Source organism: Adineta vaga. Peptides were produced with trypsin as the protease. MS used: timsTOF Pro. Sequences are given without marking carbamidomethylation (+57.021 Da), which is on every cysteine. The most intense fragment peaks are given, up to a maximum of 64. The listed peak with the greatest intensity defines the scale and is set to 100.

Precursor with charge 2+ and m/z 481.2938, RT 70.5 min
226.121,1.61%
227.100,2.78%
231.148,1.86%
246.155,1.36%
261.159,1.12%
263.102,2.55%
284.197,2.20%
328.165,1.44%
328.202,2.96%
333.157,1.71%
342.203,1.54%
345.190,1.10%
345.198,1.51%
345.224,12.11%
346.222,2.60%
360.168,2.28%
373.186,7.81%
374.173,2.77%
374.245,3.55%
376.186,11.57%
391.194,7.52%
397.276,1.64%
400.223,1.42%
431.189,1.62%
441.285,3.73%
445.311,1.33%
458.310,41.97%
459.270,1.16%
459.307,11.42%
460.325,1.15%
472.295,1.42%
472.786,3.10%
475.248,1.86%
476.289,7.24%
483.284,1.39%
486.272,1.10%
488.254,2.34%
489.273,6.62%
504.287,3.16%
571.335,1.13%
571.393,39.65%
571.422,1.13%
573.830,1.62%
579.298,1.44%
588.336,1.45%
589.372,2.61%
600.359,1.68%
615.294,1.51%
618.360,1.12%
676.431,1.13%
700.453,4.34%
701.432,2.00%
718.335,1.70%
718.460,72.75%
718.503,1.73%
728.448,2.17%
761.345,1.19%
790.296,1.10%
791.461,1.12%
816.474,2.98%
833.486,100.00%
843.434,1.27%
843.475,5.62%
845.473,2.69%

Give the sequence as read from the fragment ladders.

The precursor at m/z 481.2938 with charge 2+ has a neutral mass of 960.573 Da.

In the y series, reading runs from the C-terminus and begins at water plus a proton (19.018):
y2 246.155: +227.137 = possibly A + R, or L/I + N, or Q + V
y3 345.224: +99.069 = V
y4 458.310: +113.086 = L/I
y5 571.393: +113.083 = L/I
y6 718.460: +147.067 = F
y7 833.486: +115.026 = D
End of the y ladder to MH+: 128.09 = K

From the N-terminus, the b series, with one proton (1.007) as its origin:
b? 391.194: +390.187 = a gap, not read here
b? 504.287: +113.093 = L/I

That gives KDFLLV<227.137>; these steps do not settle the rest. Each L may be isoleucine.

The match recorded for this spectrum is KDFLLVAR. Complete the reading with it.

AR weighs 227.138, for the gap of 227.137.
Whole peptide: calculated 960.576 Da, measured 960.573.

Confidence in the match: confident
Annotation: 246.155 is y2 | 345.224 is y3 | 458.310 is y4 | 571.393 is y5 | 718.460 is y6 | 833.486 is y7 | 391.194 is b3 | 504.287 is b4 | 328.202 is y3-NH3 | 441.285 is y4-NH3 | 701.432 is y6-NH3 | 226.121 is b2-H2O | 227.100 is b2-NH3 | 373.186 is b3-H2O | 374.173 is b3-NH3 | 486.272 is b4-H2O | 476.289 is a4 | 472.295 is prec-H2O(2+) | 472.786 is prec-NH3(2+) | 261.159 is internal FL | 263.102 is internal DF | 284.197 is internal LVA | 374.245 is internal FLL | 376.186 is internal DFL | 489.273 is internal DFLL